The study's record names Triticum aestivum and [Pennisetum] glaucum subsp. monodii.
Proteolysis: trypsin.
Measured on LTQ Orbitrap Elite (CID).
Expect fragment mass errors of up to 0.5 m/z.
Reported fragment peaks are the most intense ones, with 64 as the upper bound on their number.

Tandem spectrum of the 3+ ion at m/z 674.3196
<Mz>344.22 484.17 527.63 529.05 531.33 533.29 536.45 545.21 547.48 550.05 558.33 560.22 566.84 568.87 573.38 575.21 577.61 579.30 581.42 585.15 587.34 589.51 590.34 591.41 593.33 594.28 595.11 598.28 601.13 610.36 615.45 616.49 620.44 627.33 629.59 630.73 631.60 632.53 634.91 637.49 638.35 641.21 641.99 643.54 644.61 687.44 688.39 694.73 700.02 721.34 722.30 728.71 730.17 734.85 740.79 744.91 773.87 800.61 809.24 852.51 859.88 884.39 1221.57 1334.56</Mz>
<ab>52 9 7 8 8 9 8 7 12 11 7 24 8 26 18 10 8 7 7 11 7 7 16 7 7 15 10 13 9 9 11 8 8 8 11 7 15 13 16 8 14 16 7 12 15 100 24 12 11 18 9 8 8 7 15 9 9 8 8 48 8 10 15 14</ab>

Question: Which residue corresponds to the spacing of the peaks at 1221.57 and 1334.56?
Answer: The observed gap, 112.99, agrees with the residue mass of leucine or isoleucine (L/I), 113.08.

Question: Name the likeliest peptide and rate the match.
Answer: DSTTASASLANSDLPGPSSSR
Reliability: high
Other possibilities: nothing close

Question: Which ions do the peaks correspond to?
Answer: 344.22 (y7++), 533.29 (y5), 545.21 (b6-H2O), 590.34 (y6), 591.41 (y6 M+1), 594.28 (y12++), 687.44 (y7), 688.39 (y7 M+1), 694.73 (y14++), 721.34 (b8), 722.30 (b8 M+1), 730.17 (y15++), 744.91 (b16++), 773.87 (y16++), 809.24 (y17++), 1221.57 (b13), 1334.56 (b14)

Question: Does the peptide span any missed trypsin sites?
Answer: No, none.

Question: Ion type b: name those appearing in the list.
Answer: b8, b13, b14 and b16.

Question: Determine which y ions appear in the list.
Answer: y5, y6, y7, y12, y14, y15, y16 and y17.

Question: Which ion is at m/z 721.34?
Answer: m/z 721.34: b8, the first 8 residues (DSTTASAS), charge 1+.